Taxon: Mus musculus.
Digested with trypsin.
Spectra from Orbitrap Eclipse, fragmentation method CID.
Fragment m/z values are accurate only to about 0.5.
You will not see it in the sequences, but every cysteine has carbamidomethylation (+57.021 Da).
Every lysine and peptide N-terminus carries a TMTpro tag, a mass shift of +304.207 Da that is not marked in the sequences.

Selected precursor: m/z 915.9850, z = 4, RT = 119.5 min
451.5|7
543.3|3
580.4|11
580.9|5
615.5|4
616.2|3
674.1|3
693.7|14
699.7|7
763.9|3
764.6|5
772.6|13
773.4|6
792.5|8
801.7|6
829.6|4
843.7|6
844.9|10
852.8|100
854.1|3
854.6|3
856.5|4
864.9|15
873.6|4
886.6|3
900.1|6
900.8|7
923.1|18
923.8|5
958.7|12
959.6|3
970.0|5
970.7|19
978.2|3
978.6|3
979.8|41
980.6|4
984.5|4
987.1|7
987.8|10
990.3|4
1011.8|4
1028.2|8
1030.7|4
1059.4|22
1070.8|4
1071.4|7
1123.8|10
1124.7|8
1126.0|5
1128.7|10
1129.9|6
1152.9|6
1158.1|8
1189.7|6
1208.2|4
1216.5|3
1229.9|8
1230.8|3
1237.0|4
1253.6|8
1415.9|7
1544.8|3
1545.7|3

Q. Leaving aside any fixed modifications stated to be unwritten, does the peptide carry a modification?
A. No, nothing to report.

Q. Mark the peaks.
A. y(1) +K = 451.5; y(2) +E = 580.4; y(3) +L = 693.7; y(4) +A = 764.6; y(13)^2 = 852.8; y(15)^2 +VL = 958.7; y(16)^2 +G = 987.1; y(17)^2 +S = 1030.7; y(18)^2 +G = 1059.4; y(19)^2 +E = 1123.8; b(5) = 772.6; b(6) +G = 829.6; b(7) +G = 886.6; b(10) +GGQ = 1128.7; b(11) +T = 1229.9; b(12) +W = 1415.9; b(15)^2 +EGS = 844.9; b(16)^2 +G = 873.6; b(17)^2 +V = 923.1; b(18)^2 +L = 979.8; b(19)^2 +P = 1028.2; b(16)-H2O^2 = 864.9; b(18)-H2O^2 = 970.7; b(5) 13C = 773.4; b(10) 13C = 1129.9; b(11) 13C = 1230.8

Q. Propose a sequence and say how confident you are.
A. SLGPLGGGGQTWEGSGVLPCVGTPAEQALEK [0.99]

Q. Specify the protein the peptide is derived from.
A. Retinol-binding protein 3 (Rbp3, P49194), residues 285 to 315 (not unique: other genes encoding it, 1).

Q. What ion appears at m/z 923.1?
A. mz=923.1; ion=b(17)^2; description=the first 17 residues (SLGPLGGGGQTWEGSGV), charge 2+